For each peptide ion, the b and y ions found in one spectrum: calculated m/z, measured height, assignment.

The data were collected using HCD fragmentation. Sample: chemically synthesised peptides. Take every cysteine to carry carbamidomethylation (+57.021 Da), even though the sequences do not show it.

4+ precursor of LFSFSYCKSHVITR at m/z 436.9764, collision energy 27
175.119,0.070 y1
261.160,0.070 b2
276.167,0.040 y2
313.193,0.030 y5²⁺
356.709,0.020 y6²⁺
389.251,0.160 y3
417.549,0.100 y10³⁺
420.756,0.040 y7²⁺
466.571,0.150 y11³⁺
488.319,0.120 y4
495.582,0.390 y12³⁺
500.771,0.210 y8²⁺
544.605,0.270 y13³⁺
582.292,0.290 b5
625.378,0.080 y5
625.819,1.000 y10²⁺
699.353,0.330 y11²⁺
712.410,0.130 y6
742.869,0.250 y12²⁺
840.505,0.060 y7
1000.536,0.030 y8

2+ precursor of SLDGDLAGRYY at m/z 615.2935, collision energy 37
182.081,0.070 y1
201.123,0.720 b2
316.150,0.170 b3
345.145,0.210 y2
373.172,0.100 b4
488.199,0.070 b5
501.246,0.070 y3
558.267,0.670 y4
629.304,1.000 y5
742.388,0.990 y6
857.415,0.190 y7
885.442,0.040 b9
914.437,0.710 y8
1029.464,0.950 y9

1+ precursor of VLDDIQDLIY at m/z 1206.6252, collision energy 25
328.187,0.070 b3
443.214,0.190 b4
556.298,0.270 b5
651.335,0.140 y5
684.356,0.270 b6
799.383,0.720 b7
912.467,1.000 b8
1025.551,0.370 b9

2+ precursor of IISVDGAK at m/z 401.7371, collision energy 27
147.113,0.030 y1
218.150,0.020 y2
227.175,0.110 b2
275.171,0.130 y3
390.198,0.080 y4
489.267,0.040 y5
576.299,1.000 y6
689.383,0.230 y7

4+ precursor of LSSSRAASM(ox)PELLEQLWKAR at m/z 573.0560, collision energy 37
175.119,0.300 y1
201.123,0.360 b2
246.156,0.300 y2
280.669,0.050 y4²⁺
337.211,0.030 y5²⁺
374.251,0.490 y3
401.240,0.100 y6²⁺
454.219,0.040 b9²⁺
461.598,0.060 y11³⁺
465.761,0.140 y7²⁺
522.303,0.210 y8²⁺
531.289,0.050 b5
560.330,0.860 y4
567.266,0.050 b11²⁺
578.846,0.230 y9²⁺
643.367,0.080 y10²⁺
668.023,0.020 y17³⁺
673.414,0.560 y5
691.893,0.410 y11²⁺
697.034,0.020 y18³⁺
726.044,0.040 y19³⁺
760.395,0.250 b8
801.473,0.640 y6
844.445,0.040 y14²⁺
907.430,0.210 b9
930.516,1.000 y7
1043.600,0.730 y8
1133.526,0.070 b11
1156.684,0.390 y9
1285.726,0.100 y10
1382.779,0.100 y11

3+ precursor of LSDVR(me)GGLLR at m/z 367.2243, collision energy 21
175.119,0.010 y1
201.123,0.030 b2
293.171,0.030 b5²⁺
392.761,0.310 y7²⁺
450.275,0.330 y8²⁺
493.791,1.000 y9²⁺

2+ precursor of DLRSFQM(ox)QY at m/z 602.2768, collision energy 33
182.081,0.190 y1
229.118,0.050 b2
310.140,0.070 y2
374.193,0.170 b6²⁺
385.219,0.180 b3
447.711,0.190 b7²⁺
457.175,0.080 y3
472.251,0.080 b4
619.320,0.330 b5
747.378,1.000 b6
894.414,0.410 b7
975.435,0.030 y7
1022.472,0.100 b8

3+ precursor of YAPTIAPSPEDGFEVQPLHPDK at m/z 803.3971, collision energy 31
147.113,0.070 y1
235.108,0.180 b2
262.140,0.070 y2
353.698,0.100 y6²⁺
359.193,0.890 y3
433.208,0.080 b4
467.261,0.030 y8²⁺
496.251,0.210 y4
546.292,0.040 b5
609.336,0.040 y5
617.329,0.070 b6
633.828,0.020 y11²⁺
691.341,0.030 y12²⁺
706.388,1.000 y6
804.389,0.790 y14²⁺
834.447,0.170 y7
847.905,0.130 y15²⁺
896.431,0.780 y16²⁺
931.950,0.490 y17²⁺
933.515,0.290 y8
988.492,0.050 y18²⁺
1039.016,0.050 y19²⁺
1062.558,0.230 y9
1087.542,0.080 y20²⁺
1209.626,0.070 y10
1266.648,0.230 y11
1381.675,0.100 y12
1607.770,0.100 y14
1694.802,0.030 y15
1791.855,0.070 y16